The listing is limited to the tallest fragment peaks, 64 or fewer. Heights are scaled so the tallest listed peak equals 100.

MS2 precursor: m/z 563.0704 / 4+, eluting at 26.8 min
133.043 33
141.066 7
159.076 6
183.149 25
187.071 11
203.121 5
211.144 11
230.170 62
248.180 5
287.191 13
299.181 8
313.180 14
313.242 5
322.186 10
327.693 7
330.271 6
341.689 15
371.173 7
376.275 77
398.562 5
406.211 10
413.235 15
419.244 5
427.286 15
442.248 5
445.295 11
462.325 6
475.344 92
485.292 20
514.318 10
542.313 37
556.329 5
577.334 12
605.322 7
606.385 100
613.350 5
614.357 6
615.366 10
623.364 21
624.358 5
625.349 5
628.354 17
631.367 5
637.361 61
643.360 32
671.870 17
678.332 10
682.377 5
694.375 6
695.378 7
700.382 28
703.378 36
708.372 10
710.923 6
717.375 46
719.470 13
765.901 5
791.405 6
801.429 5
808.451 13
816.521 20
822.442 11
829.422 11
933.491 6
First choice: [TMT6plex]-GPTGTGESK[TMT6plex]C[Carbamidomethyl]PLMVK[TMT6plex] 0.99
Mods: a TMT 6/10/11-plex tag on the N-terminus, a TMT 6/10/11-plex tag on K9, carbamidomethylation on C10 and a TMT 6/10/11-plex tag on K15
Calculated monoisotopic mass: 2248.2528 Da
Share of listed intensity explained: 74%
Cleavages seen: 12 of 14
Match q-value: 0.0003
Species: Homo sapiens
Observed mass: 2248.252 Da
Peptide ends: one end was not made by the enzyme
Order not fixed by the main ion series: P2-T3, S8-K9
Fragment ions:
y1 376.275
y2 475.344
y3 606.385
y4 719.470
y5 816.521
y8²⁺ 710.923
b1 287.191
b3 485.292
b4 542.313
b5 643.360
b6 700.382
b7 829.422
b9²⁺ 637.361
b10²⁺ 717.375
b11²⁺ 765.901
b12²⁺ 822.442
b5-H2O 625.349
b6-H2O 682.377
b9-H2O²⁺ 628.354
b10-H2O²⁺ 708.372
a4 514.318
a5 615.366
a7 801.429
internal TG-H2O 141.066
internal TG 159.076
internal PL-CO 183.149
internal GE 187.071
internal PL 211.144
internal C[Carbamidomethyl]PL 371.173
internal SK[TMT6plex]-H2O 427.286
internal SK[TMT6plex] 445.295
imm C(cam) 133.043
whole tag 230.170

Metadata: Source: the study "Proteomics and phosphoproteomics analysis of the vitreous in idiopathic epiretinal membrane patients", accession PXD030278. Origin (species): Homo sapiens. Recorded for this sample: material: vitreous humor. Protease for the digest: trypsin. The instrument in this experiment was Orbitrap Exploris 480; ions were fragmented by HCD.